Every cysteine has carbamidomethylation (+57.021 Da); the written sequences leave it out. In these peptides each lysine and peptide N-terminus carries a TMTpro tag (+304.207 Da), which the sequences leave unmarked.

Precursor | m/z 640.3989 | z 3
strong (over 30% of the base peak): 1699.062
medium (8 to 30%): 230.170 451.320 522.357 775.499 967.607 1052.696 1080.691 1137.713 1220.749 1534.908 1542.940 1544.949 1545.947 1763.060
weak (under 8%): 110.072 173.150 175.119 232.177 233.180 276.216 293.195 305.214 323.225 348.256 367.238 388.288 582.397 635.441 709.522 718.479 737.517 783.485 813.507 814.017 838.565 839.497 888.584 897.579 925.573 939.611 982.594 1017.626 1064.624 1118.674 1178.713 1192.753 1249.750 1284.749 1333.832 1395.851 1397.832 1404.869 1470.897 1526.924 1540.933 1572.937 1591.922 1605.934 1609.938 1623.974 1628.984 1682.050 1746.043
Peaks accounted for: {"451.320": "y1+", "522.357": "y2+", "635.441": "y3+", "839.497": "y5+", "737.517": "b1+", "838.565": "b2+", "967.607": "b3+", "1080.691": "b4+", "1137.713": "b5+", "1284.749": "b6+", "1397.832": "b7+", "718.479": "y4-CH4SO+", "775.499": "y5-CH4SO+", "888.584": "y6-CH4SO+", "1017.626": "y7-CH4SO+", "1118.674": "y8-CH4SO+", "1220.749": "b6-CH4SO+", "1333.832": "b7-CH4SO+", "1404.869": "b8-CH4SO+", "709.522": "a1+", "939.611": "a3+", "1052.696": "a4+", "305.214": "cleaved tag"}
Match: KTEIGM[+15.9949]LAK
P(correct): 99%
Mods: oxidation on M6; Calculated mass: 1918.1743 Da; Error: +0.3 ppm; Bonds covered: 8 of 8; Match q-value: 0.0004; Species: Python bivittatus; Precursor neutral mass: 1918.175 Da; Order taken from the database: none

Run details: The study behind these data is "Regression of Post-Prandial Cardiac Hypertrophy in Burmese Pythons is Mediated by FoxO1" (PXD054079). The sample material stems from Python bivittatus. Recorded for this sample: material: heart ventricle tissue; mixed: pooled feeding timepoints (TMT multiplex). Proteolytic enzyme: trypsin. What were the spectra measured on? Q Exactive HF-X. Multiply charged fragments may be listed at their singly charged m/z, since the data were charge-deconvoluted.